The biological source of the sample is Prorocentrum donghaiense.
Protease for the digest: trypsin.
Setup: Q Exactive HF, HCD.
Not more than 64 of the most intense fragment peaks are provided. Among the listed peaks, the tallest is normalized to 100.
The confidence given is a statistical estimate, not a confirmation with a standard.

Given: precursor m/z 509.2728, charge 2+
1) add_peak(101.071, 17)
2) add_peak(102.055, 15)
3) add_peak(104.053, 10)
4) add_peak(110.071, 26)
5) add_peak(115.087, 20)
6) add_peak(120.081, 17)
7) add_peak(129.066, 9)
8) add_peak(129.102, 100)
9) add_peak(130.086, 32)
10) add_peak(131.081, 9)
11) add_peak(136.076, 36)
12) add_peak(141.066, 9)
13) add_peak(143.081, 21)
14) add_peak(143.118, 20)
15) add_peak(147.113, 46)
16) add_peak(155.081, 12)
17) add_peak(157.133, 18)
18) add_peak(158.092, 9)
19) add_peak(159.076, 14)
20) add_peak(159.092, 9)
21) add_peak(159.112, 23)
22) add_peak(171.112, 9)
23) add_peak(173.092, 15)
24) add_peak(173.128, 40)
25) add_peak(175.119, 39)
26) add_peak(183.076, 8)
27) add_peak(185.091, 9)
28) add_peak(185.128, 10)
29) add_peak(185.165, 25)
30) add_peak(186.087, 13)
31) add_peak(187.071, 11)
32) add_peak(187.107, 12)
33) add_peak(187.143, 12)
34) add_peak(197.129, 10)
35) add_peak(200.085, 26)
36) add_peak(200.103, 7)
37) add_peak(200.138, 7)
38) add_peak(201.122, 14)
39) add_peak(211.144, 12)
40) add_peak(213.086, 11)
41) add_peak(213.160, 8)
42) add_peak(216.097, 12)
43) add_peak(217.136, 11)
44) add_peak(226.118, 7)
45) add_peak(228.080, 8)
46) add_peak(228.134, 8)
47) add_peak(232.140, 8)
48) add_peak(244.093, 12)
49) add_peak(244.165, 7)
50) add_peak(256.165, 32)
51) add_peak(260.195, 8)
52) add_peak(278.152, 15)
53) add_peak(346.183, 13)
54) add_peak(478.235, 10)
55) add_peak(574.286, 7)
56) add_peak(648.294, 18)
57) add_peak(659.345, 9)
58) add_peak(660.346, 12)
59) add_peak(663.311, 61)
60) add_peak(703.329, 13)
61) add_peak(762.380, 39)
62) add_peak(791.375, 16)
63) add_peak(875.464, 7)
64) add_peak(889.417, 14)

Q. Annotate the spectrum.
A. 147.113 -> y1; 278.152 -> y2; 478.235 -> y4; 663.311 -> y6; 762.380 -> y7; 875.464 -> y8; 143.081 -> b2; 256.165 -> b3; 129.102 -> y1-H2O; 130.086 -> y1-NH3; 115.087 -> a2; 101.071 -> immonium Q; 102.055 -> immonium E; 104.053 -> immonium M

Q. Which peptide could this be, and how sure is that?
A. AAIVGQAEMK
Chance of being right: 99%

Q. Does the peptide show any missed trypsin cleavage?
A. No site was missed.

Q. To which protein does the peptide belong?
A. Mg-protoporphyrin IX chelatase (PCOR1329_LOCUS38964, A0ABN9TGR0, Prorocentrum cordatum), residues 140 to 149.

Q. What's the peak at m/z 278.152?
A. The peak at m/z 278.152 is the ion y2, which here means the last 2 residues (MK), charge 1+.

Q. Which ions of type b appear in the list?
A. b2 and b3.